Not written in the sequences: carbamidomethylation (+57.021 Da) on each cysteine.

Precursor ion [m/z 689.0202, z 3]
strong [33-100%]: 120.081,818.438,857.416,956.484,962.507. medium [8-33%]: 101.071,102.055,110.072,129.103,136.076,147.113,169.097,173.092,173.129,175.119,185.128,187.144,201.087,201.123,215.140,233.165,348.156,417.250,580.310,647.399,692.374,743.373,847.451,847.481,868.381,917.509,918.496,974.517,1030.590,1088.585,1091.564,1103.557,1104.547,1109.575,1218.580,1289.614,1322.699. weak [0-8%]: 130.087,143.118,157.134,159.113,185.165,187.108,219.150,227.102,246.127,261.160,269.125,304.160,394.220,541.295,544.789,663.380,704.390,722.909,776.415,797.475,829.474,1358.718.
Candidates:
1. HKQPALTADFVNYYLER - confident
PTMs: none
Formula: C95H141N25O27
Calculated mass: 2064.0429 Da
Error: -2.0 ppm
Share of listed intensity explained: 63%
Neutral mass: 2064.039 Da
Stretches of unproven order: H1-Q3, P4-T7
Ions assigned: imm(Q) 101.071 | imm(E) 102.055 | imm(H) 110.072 | imm(F) 120.081 | imm(Y) 136.076 | AL-CO internal 157.134 | PA internal 169.097 | TA internal 173.092 | y1 175.119 | AL internal 185.128 | LT-CO internal 187.144 | LT internal 215.140 | y2 304.160 | b3 394.220 | y3 417.250 | y4 580.310 | y5 743.373 | b8-H2O 829.474 | b8 847.481 | y6 857.416 | y7 956.484 | b9 962.507 | b10-H2O 1091.564 | y8 1103.557 | b10 1109.575 | y9 1218.580 | y10 1289.614

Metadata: The sample originates from Gallus gallus. Sample conditions: material: mitotic chromosome scaffold; silac mix: SMC2 on versus SMC2 off. Protease: trypsin. The mass spectrometer used for acquisition was LTQ Orbitrap Velos.